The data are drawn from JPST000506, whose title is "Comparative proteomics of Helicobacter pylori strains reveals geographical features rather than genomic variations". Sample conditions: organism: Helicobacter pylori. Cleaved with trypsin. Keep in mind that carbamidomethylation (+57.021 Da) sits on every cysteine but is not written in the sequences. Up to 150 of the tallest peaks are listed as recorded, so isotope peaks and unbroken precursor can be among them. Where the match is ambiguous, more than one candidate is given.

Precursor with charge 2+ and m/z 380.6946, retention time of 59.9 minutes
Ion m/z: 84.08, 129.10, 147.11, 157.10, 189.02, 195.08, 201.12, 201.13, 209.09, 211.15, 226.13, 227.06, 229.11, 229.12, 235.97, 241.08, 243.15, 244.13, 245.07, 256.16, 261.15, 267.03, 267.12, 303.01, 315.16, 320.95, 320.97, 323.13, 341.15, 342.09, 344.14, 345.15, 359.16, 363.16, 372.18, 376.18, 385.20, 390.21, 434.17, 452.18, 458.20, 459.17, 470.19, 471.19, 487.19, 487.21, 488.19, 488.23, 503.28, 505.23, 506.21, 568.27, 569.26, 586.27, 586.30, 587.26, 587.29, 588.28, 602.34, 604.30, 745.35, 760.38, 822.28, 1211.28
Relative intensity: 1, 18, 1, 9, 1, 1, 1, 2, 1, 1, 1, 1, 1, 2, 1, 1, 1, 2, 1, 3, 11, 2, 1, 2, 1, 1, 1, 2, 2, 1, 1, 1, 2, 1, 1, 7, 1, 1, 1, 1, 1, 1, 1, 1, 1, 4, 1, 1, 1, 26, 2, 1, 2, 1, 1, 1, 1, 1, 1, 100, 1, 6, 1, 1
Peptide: GVVEDNK
Certainty: 99%
Chemical formula: C31H53N9O13 | Monoisotopic mass: 759.3763 Da | Mass error: -2.1 ppm | Intensity explained: 79% | Bonds covered: 5 of 6 | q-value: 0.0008 | Protein: Large ribosomal subunit protein uL4 (rplD, P56032) | Organism: Helicobacter pylori | Order not shown by the fragments: G1-V2
Peak annotations: 129.10 = a2+, 147.11 = y1+, 157.10 = b2+, 244.13 = y2-NH3+, 256.16 = b3+, 261.15 = y2+, 344.14 = VED internal, 359.16 = y3-NH3+, 372.18 = parent-NH3++, 376.18 = y3+, 487.21 = y4-H2O+, 505.23 = y4+, 587.26 = y5-NH3+, 604.30 = y5+, 760.38 = parent+